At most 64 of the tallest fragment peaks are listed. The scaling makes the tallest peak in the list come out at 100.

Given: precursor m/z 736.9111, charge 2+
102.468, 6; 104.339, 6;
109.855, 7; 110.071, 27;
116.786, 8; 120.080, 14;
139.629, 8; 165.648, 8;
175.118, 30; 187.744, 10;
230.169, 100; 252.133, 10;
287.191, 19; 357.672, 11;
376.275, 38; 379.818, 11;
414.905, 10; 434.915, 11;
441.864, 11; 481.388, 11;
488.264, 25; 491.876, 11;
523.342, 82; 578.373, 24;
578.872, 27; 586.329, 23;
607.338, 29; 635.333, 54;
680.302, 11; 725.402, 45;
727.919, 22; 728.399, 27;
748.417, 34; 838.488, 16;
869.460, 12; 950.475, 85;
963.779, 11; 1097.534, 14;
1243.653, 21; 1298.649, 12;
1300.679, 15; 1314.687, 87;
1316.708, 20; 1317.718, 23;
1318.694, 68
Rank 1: (tmt)-GNSFISDFK(tmt)
Certainty: very strong, 99%
Modified residues: a TMT 6/10/11-plex tag on the N-terminus and a TMT 6/10/11-plex tag on K9; Calculated monoisotopic mass: 1471.8077 Da; Precursor neutral mass: 1471.808 Da; Residues whose order the peaks leave open: N2-S3, S6-D7
Fragment annotation: y1 376.28 | y2 523.34 | y4 725.40 | y5 838.49 | b1 287.19 | b3 488.26 | b4 635.33 | b5 748.42 | b7 950.48 | b8 1097.53 | a4 607.34 | precursor-17^2 728.40 | imm(F) 120.08 | cleaved tag 230.17

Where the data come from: The biological material was derived from Felis catus. Sample conditions: material: kidney cortex. The proteins underwent trypsin digestion. Acquired on Orbitrap Fusion Lumos.